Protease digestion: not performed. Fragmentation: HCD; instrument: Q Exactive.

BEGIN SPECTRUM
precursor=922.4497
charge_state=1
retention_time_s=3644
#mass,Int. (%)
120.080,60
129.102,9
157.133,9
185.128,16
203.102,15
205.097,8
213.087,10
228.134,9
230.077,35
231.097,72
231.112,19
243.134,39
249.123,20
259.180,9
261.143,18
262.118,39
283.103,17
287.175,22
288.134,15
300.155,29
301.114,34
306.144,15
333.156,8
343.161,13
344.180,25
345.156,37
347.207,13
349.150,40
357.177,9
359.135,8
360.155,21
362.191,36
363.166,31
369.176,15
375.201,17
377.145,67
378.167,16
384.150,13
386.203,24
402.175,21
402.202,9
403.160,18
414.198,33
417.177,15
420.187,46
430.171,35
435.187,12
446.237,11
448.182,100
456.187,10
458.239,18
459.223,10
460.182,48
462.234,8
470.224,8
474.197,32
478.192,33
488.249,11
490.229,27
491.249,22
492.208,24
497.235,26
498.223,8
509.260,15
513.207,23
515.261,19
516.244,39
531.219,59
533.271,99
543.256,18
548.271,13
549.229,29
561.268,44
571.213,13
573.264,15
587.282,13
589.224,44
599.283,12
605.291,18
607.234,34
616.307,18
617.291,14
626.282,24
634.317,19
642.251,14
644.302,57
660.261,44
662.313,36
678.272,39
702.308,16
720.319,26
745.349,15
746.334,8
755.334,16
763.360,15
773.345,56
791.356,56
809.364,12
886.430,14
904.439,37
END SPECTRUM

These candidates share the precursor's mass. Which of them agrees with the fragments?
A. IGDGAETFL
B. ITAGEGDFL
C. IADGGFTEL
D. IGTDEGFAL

Final answer: C, IADGGFTEL. The matched b and y ions number 5 for A, 2 for B, 11 for C and 3 for D.

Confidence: 0.99
Annotation:
imm. F: 120.08
a(2)+: 157.13
b(2)+: 185.13
int DGG: 230.08
y(2)-H2O+: 243.13
y(2)+: 261.14
int GGF: 262.12
int GFT-H2O: 288.13
b(3)+: 300.16
int ADGG: 301.11
int GFT: 306.14
y(3)-H2O+: 344.18
b(4)+: 357.18
int FTE-H2O: 360.16
y(3)+: 362.19
int GGFT: 363.17
int DGGF: 377.15
int FTE: 378.17
a(5)+: 386.20
b(5)+: 414.20
int GFTE: 435.19
y(4)-H2O+: 491.25
y(4)+: 509.26
a(6)+: 533.27
b(6)-H2O+: 543.26
y(5)-H2O+: 548.27
b(6)+: 561.27
y(6)-H2O+: 605.29
a(7)+: 634.32
b(7)-H2O+: 644.30
b(7)+: 662.31
y(7)-H2O+: 720.32
a(8)+: 763.36
b(8)-H2O+: 773.35
b(8)+: 791.36
y(8)+: 809.36
p-H2O+: 904.44